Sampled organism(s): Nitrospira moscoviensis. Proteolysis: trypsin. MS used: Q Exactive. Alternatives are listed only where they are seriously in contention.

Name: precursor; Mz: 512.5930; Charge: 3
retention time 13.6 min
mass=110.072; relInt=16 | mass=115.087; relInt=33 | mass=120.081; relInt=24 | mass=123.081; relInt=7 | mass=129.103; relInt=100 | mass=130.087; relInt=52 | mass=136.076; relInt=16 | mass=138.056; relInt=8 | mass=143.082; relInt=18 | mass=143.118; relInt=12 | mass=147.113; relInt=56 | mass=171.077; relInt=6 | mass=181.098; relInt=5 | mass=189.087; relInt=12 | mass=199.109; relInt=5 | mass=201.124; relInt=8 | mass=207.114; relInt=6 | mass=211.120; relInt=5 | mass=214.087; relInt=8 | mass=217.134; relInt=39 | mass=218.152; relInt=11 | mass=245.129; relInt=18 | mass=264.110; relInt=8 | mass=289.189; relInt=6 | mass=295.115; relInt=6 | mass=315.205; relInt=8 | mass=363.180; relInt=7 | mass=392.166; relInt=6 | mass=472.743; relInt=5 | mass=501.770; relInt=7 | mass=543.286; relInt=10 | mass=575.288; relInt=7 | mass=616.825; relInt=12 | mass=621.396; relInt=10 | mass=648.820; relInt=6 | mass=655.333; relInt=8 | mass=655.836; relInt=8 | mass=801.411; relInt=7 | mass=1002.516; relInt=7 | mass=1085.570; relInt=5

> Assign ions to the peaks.
147.113  y1
218.152  y2
289.189  y3
315.205  y6++
1002.516  y10
501.770  y10++
575.288  y11++
648.820  y12++
143.082  b2
129.103  y1-H2O
130.087  y1-NH3
201.124  y2-NH3
1085.570  y11-CH4SO
543.286  y11-CH4SO++
616.825  y12-CH4SO++
115.087  a2
217.134  internal PF-CO
245.129  internal PF
392.166  internal PFM[Oxidation]
120.081  Imm-F

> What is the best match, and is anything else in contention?
1. AAPFM[Oxidation]SNGDRLAAAK - 99%